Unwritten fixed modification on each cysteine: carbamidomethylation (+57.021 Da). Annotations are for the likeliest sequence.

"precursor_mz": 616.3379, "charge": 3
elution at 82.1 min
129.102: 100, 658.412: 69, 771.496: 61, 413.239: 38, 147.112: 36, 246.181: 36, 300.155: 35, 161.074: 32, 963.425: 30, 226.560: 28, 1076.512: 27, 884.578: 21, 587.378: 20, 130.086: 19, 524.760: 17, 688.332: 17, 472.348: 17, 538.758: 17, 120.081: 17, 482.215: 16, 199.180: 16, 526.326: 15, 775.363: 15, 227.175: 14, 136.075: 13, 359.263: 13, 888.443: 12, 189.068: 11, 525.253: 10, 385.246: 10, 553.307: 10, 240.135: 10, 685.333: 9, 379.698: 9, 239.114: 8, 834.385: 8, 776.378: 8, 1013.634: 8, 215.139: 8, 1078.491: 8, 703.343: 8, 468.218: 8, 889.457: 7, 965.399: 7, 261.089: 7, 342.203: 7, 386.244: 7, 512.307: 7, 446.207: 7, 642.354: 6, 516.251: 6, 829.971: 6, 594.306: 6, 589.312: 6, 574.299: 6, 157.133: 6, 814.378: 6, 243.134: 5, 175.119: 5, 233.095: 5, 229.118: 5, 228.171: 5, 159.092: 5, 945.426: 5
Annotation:
* 147.11 = y1 +K
* 246.18 = y2 +V
* 359.26 = y3 +I
* 472.35 = y4 +L
* 587.38 = y5 +D
* 658.41 = y6 +A
* 771.50 = y7 +I
* 884.58 = y8 +I
* 829.97 = y14(2+)
* 189.07 = b2 +GM
* 446.21 = b4 +KE
* 574.30 = b5 +K
* 703.34 = b6 +E
* 834.39 = b7 +M
* 963.43 = b8 +E
* 482.22 = b8(2+)
* 1076.51 = b9 +I
* 538.76 = b9(2+)
* 688.33 = b12(2+) +IAD
* 129.10 = y1-H2O
* 130.09 = y1-NH3
* 228.17 = y2-H2O
* 685.33 = b6-H2O
* 161.07 = a2
* 199.18 = int. II-CO
* 215.14 = int. EI-CO
* 227.18 = int. II
* 229.12 = int. DL
* 233.10 = int. EM-CO
* 243.13 = int. EI
* 261.09 = int. EM
* 300.16 = int. IAD
* 342.20 = int. DLI
* 413.24 = int. IIAD
Putative peptide: GMKEKEMEIIADLIVK - 99%
Modified residues: none; Molecular formula: C81H143N19O25S2; Share of listed intensity explained: 72%; Cleavages seen: 13 of 15; Source protein: Serine hydroxymethyltransferase (glyA, H9UAC1); Location: 369-384; Species: Fervidobacterium pennivorans; Neutral mass: 1845.992 Da

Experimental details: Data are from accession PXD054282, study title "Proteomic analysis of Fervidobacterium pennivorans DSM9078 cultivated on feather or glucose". This sample is of Fervidobacterium pennivorans DSM 9078 origin. Experimental condition: strain: DSM 9078; genome: CP003260. Protein cleavage by trypsin. Spectra were acquired on Orbitrap Exploris 480.